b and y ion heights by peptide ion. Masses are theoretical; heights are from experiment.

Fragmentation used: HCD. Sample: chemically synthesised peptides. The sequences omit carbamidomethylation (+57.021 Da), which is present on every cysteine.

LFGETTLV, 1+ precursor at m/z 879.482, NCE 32
261.160/100%[b2]  318.181/97%[b3]  447.224/81%[b4]  231.170/53%[y2]  649.319/49%[b6]
548.271/28%[b5]  762.403/16%[b7]  332.218/14%[y3]  433.266/9%[y4]

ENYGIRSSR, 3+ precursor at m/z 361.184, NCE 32
338.198/100%[y6²⁺]  419.730/46%[y7²⁺]  309.688/34%[y5²⁺]  349.183/20%[y3]  253.146/19%[y4²⁺]
175.119/14%[y1]  476.752/13%[y8²⁺]  262.151/4%[y2]

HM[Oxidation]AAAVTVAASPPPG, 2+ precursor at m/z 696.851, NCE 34
367.198/100%[y4]  270.145/73%[y3]  173.092/23%[y2]  597.281/13%[b6]  698.329/10%[b7]
797.397/9%[b8]  1026.504/9%[b11]  434.721/8%[b9²⁺]  498.213/8%[b5]  285.102/7%[b2]
868.435/7%[b9]  427.176/6%[b4]  939.472/6%[b10]  399.202/5%[b8²⁺]  349.668/3%[b7²⁺]
454.230/3%[y5]  356.139/2%[b3]

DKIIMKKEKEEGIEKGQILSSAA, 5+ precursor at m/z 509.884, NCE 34
244.129/100%[b2]  161.092/78%[y2]  357.213/73%[b3]  700.057/46%[b18³⁺]  662.363/34%[b17³⁺]
836.453/27%[b14²⁺]  470.297/23%[b4]  771.932/21%[b13²⁺]  729.433/19%[b6]  514.957/15%[b13³⁺]
601.338/15%[b5]  715.390/15%[b12²⁺]  686.879/13%[b11²⁺]  557.971/12%[b14³⁺]  622.358/12%[b10²⁺]
557.836/10%[b9²⁺]  993.040/10%[b17²⁺]  619.677/8%[b16³⁺]  929.011/8%[b16²⁺]  458.255/7%[b11³⁺]
429.267/6%[b7²⁺]  477.262/6%[b12³⁺]  606.327/6%[y17³⁺]  737.752/6%[b19³⁺]  746.404/6%[y8]
1049.583/6%[b18²⁺]  649.025/5%[y18³⁺]  900.500/5%[b15²⁺]  415.241/4%[b10³⁺]  587.327/4%[y12²⁺]
689.383/4%[y7]  248.124/3%[y3]  600.669/3%[b15³⁺]  365.220/2%[b6²⁺]

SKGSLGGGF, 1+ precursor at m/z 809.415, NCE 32
473.272/100%[b5]  644.336/74%[b8]  337.151/68%[y4]  450.235/59%[y5]  216.134/56%[b2]
530.293/55%[b6]  594.288/49%[y7]  587.315/47%[b7]  360.188/46%[b4]  722.383/39%[y8]
280.129/31%[y3]

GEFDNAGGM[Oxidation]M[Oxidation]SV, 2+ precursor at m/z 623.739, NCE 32
187.071/100%[b2]  205.118/62%[y2]  334.140/62%[b3]  352.154/61%[y3]  613.232/32%[y6]
499.189/31%[y4]  118.086/30%[y1]  684.269/27%[y7]  449.167/26%[b4]  634.247/25%[b6]
556.211/14%[y5]  895.325/13%[b9]  798.312/9%[y8]  748.290/8%[b8]  563.210/6%[b5]

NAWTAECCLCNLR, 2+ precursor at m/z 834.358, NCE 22
835.391/100%[y6]  741.818/61%[y11²⁺]  1296.549/61%[y10]  372.167/51%[b3]  1124.465/38%[y8]
1195.502/38%[y9]  995.422/35%[y7]  473.214/25%[b4]  562.277/23%[y4]  402.246/12%[y3]
175.119/11%[y1]  186.087/10%[b2]  673.294/10%[b6]  288.203/8%[y2]  544.251/8%[b5]
675.361/8%[y5]  1482.629/8%[y11]  1106.439/5%[b9]  648.778/4%[y10²⁺]  777.337/4%[y12²⁺]
833.325/4%[b7]  1266.470/3%[b10]  1493.597/3%[b12]  598.254/2%[y9²⁺]  993.355/2%[b8]
1380.513/1%[b11]

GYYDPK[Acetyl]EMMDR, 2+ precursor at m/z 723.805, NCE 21
948.428/100%[y7]  474.717/82%[y7²⁺]  613.763/74%[y9²⁺]  1063.455/67%[y8]  499.182/32%[b4]
221.092/29%[b2]  532.231/22%[y8²⁺]  1226.518/22%[y9]  384.155/20%[b3]  552.227/10%[y4]
681.269/10%[y5]  421.186/9%[y3]  290.146/7%[y2]  895.383/7%[b7]  766.341/5%[b6]
851.375/5%[y6]  1026.424/5%[b8]  175.119/4%[y1]  1157.464/4%[b9]  1272.491/3%[b10]
695.294/2%[y10²⁺]

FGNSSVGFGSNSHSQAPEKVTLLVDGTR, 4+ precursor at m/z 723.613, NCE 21
767.393/100%[y22³⁺]  829.426/42%[y24³⁺]  800.415/33%[y23³⁺]  699.363/25%[y20³⁺]  858.437/25%[y25³⁺]
748.385/17%[y21³⁺]  896.451/17%[y26³⁺]  915.458/17%[y27³⁺]  319.140/8%[b3]  406.172/8%[b4]
547.283/8%[y5]  660.367/8%[y6]  673.317/8%[b20³⁺]